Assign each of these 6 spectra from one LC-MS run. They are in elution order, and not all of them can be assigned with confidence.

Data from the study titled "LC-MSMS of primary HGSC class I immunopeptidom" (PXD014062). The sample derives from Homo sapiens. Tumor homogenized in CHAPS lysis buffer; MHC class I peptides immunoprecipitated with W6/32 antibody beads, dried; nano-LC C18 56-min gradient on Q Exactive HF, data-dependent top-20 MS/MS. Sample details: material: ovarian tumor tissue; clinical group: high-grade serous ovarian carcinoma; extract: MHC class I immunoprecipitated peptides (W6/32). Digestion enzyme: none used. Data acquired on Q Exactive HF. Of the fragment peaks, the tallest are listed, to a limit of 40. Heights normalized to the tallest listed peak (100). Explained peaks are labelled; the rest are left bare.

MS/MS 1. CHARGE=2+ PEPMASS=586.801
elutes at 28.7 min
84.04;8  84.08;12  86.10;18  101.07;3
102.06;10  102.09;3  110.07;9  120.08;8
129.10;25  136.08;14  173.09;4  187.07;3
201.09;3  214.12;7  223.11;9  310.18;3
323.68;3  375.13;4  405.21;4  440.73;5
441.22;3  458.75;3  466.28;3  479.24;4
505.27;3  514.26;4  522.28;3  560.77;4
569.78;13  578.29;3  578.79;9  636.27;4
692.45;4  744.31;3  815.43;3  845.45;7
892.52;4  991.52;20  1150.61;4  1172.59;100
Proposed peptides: none found

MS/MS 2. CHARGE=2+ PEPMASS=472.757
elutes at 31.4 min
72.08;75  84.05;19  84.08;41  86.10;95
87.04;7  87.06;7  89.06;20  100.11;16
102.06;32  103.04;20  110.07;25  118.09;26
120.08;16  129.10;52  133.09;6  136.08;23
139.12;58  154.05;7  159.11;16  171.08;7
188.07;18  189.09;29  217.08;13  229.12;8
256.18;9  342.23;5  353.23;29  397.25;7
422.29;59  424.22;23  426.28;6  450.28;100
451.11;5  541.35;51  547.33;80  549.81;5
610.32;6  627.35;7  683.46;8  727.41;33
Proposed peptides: unidentified

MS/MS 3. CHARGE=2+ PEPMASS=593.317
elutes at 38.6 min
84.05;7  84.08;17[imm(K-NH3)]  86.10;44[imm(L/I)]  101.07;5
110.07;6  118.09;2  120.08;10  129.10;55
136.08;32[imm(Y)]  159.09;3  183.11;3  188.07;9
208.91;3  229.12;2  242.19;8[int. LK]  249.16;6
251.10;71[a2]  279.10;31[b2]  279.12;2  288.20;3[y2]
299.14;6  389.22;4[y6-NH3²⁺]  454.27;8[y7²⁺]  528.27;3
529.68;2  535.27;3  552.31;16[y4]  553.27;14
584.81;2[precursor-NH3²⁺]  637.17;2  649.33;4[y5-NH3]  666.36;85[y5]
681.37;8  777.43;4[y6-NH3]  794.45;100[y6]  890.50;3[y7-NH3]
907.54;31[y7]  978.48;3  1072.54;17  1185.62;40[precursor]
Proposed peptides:
  DYLKNTYRL | fairly high, 95%
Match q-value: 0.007; Source protein: Dipeptidyl peptidase 4 (DPP4, P27487)

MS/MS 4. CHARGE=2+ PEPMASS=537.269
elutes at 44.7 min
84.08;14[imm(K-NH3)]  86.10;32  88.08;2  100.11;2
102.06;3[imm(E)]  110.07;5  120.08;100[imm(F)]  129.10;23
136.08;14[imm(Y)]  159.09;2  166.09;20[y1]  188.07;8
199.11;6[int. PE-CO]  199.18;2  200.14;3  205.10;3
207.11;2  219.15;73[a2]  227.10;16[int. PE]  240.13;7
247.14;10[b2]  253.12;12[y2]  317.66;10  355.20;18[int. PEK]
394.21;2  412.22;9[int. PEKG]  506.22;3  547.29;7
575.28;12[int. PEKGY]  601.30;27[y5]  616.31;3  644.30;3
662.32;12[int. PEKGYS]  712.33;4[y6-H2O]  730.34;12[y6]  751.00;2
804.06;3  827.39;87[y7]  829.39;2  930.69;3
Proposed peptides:
  VFPEKGYSF | fairly high, 90%
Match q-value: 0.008; Source protein: Nucleolysin TIAR (TIAL1, Q01085)

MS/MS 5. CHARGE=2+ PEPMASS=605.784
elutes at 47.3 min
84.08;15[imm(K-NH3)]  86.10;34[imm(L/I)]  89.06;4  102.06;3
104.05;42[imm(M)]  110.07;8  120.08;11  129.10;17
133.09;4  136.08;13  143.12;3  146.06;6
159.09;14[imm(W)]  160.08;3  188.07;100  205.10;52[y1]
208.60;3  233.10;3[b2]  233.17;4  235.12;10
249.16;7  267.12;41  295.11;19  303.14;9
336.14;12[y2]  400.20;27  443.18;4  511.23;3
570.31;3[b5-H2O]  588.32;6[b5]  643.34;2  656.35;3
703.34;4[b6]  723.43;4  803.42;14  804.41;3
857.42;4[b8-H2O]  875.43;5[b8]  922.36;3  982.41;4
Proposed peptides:
  MTNKLDTAMW | fairly high, 95%
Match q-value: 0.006; Source protein: Transmembrane protein 33 (TMEM33, P57088)

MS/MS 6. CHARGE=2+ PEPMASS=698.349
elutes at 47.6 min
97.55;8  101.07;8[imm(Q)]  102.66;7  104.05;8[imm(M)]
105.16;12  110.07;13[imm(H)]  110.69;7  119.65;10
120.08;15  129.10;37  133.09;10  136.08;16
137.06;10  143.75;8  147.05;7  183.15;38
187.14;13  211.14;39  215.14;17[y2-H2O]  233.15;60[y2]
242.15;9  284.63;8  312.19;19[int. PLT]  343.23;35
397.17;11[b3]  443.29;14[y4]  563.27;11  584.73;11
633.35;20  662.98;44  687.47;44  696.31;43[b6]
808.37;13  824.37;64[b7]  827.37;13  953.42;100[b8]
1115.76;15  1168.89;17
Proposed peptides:
  MQHEGLQEPLTL | fairly high, 90%
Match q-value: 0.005; Source protein: HLA class I histocompatibility antigen, C alpha chain (HLA-C, P10321)